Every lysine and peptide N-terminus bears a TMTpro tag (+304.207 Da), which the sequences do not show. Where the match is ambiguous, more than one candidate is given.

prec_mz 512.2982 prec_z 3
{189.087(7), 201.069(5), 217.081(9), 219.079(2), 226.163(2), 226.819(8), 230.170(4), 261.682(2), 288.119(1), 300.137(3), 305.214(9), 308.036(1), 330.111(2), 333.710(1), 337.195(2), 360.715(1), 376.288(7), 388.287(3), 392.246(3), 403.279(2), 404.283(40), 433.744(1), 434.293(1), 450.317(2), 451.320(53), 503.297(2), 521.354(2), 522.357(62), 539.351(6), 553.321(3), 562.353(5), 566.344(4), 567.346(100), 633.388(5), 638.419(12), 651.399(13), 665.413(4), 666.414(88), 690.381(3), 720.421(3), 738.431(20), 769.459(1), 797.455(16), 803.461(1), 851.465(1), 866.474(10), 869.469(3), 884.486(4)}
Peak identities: 451.320 = y1, 226.163 = y1²⁺, 522.357 = y2, 261.682 = y2²⁺, 651.399 = y3, 738.431 = y4, 869.469 = y5, 404.283 = b1, 567.346 = b2, 666.414 = b3, 797.455 = b4, 884.486 = b5, 434.293 = y1-NH3, 633.388 = y3-H2O, 720.421 = y4-H2O, 360.715 = y4-H2O²⁺, 851.465 = y5-H2O, 866.474 = b5-H2O, 376.288 = a1, 539.351 = a2, 638.419 = a3, 769.459 = a4, 189.087 = internal SE-CO, 201.069 = internal MS-H2O, 217.081 = internal SE, 219.079 = internal MS, 288.119 = internal SEA, 305.214 = whole tag
Call: VYVMSEAK, probability 0.99
Modified residues: only the fixed ones; Chemical formula: C57[13C]14H117N11[15N]4O19S; Calculated mass: 1533.8722 Da; Precursor mass error: +0.4 ppm; Matched intensity: 89%; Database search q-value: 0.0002

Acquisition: The protease used was trypsin. The experiment used Orbitrap Fusion Lumos as its mass spectrometer.